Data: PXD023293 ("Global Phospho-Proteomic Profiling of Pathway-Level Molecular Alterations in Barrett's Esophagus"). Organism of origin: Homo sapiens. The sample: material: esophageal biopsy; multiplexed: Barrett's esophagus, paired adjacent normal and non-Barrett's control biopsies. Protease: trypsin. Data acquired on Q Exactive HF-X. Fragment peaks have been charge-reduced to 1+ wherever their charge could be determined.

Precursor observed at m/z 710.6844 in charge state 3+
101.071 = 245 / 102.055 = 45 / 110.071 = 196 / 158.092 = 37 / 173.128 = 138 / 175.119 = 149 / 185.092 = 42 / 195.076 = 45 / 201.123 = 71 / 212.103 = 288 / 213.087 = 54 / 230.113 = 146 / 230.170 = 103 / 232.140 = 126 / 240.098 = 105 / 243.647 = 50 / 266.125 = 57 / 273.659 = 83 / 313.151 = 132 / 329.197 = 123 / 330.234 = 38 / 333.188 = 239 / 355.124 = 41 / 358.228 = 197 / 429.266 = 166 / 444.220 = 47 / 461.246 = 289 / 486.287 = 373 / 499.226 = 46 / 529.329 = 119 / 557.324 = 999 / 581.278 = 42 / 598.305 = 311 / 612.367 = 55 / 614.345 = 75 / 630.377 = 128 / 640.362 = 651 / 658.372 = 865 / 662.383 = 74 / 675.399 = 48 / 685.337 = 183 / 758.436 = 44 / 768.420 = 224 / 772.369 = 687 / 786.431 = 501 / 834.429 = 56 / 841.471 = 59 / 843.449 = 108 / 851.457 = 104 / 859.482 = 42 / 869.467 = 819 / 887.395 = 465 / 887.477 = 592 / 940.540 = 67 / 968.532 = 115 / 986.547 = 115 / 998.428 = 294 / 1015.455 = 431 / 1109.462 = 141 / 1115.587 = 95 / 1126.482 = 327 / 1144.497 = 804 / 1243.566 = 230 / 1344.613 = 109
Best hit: (tmt)-QAGATQTVEQDSSHQTGR, 0.99
Modifications: a TMT 6/10/11-plex tag on the N-terminus | Error: +0.6 ppm | Share of listed intensity explained: 89% | Cleavages seen: 17 of 17 | Source protein: Cornulin (CRNN, Q9UBG3) | Specificity: one end was not made by the enzyme | Order not fixed by the main ion series: none
Assigned peaks: immonium Q at 101.07; immonium E at 102.06; immonium H at 110.07; y1-NH3 at 158.09; TV-CO internal at 173.13; y1 at 175.12; TV internal at 201.12; TQ-H2O internal at 212.10; TQ internal at 230.11; cleaved tag at 230.17; y2 at 232.14; HQ internal at 266.13; a1 at 330.23; y3 at 333.19; b1 at 358.23; b2 at 429.27; y4-NH3 at 444.22; y4 at 461.25; b3 at 486.29; y9-H2O 2+ at 499.23; a4 at 529.33; b4 at 557.32; y5-NH3 at 581.28; y5 at 598.31; a5 at 630.38; b5-H2O at 640.36; b5 at 658.37; y6 at 685.34; a6 at 758.44; b6-H2O at 768.42; y7 at 772.37; b6 at 786.43; a7 at 859.48; b7-H2O at 869.47; y8 at 887.40; b7 at 887.48; b8-H2O at 968.53; b8 at 986.55; y9-NH3 at 998.43; y9 at 1015.46; b9 at 1115.59; y10-H2O at 1126.48; y10 at 1144.50; y11 at 1243.57; y12 at 1344.61